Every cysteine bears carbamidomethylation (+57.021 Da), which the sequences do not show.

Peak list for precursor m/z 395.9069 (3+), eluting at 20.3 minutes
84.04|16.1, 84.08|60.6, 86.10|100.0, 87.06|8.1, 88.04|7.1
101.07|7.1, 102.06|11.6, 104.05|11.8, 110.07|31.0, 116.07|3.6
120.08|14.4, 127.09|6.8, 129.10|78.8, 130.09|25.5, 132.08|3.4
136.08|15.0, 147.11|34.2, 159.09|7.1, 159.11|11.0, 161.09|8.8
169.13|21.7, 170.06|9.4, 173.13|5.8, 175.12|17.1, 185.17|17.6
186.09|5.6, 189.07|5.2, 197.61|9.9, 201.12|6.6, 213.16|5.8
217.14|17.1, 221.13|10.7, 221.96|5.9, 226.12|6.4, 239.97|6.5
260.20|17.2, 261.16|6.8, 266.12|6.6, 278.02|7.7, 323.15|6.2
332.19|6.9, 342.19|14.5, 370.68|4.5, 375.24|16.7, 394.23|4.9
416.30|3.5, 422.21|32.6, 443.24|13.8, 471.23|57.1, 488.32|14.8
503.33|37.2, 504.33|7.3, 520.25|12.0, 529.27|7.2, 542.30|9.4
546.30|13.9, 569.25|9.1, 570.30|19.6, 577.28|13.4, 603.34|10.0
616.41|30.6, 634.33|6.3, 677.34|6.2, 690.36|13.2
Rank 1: RGQEVISLRK (99%)
PTMs: none; Calculated mass: 1184.6990 Da; Backbone bonds with an ion: 6 of 9; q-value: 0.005; From protein: Importin subunit alpha (DPMN_018212, A0A9D4NGR0); Residues: 22-31
Assignments:
84.04	imm. E-H2O
84.08	imm. K-NH3
86.10	imm. L/I
101.07	imm. Q
102.06	imm. E
129.10	y1-H2O
130.09	y1-NH3
147.11	y1
342.19	b3
416.30	y3
443.24	a4
471.23	b4
503.33	y4
542.30	a5
570.30	b5
616.41	y5

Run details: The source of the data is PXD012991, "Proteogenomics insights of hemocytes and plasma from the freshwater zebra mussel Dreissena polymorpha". Species: Dreissena polymorpha. The protein sample was treated with trypsin for digestion. Acquired on Q Exactive.